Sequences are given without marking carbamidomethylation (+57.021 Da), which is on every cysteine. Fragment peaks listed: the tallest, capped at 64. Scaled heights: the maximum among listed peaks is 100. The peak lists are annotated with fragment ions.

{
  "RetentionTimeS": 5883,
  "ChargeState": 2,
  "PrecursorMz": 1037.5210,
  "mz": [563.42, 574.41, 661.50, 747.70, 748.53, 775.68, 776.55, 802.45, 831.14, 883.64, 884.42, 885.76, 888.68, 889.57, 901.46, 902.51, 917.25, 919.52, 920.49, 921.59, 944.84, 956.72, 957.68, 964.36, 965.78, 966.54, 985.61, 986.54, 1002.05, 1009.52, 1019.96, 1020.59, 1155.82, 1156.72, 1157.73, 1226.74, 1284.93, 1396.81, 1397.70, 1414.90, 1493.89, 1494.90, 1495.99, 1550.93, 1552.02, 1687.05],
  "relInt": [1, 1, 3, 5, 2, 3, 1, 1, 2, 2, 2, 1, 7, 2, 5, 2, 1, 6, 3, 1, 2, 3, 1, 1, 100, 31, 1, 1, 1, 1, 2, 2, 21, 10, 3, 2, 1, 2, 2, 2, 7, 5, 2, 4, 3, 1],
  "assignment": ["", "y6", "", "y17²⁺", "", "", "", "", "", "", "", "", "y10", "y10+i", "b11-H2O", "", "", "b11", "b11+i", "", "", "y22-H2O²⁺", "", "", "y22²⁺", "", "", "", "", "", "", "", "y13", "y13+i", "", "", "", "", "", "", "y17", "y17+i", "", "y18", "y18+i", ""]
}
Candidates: {"GSPGPQGPP[Oxidation]GAP[Oxidation]GPGGISGITGAR": "medium, 65%", "GSPGPQGPP[Oxidation]GAPGP[Oxidation]GGISGITGAR": "very low, 10%", "something unlisted": "very low, 25%"}
The fragments leave the site open.
Neutral mass: 2073.027 Da

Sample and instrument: Organism of origin: Sus scrofa domesticus. Sample details: material: decellularized breast fatty tissue extracellular matrix. Digestion enzyme: trypsin. Data were collected on LTQ Orbitrap Elite. Fragment m/z values are accurate only to about 0.5.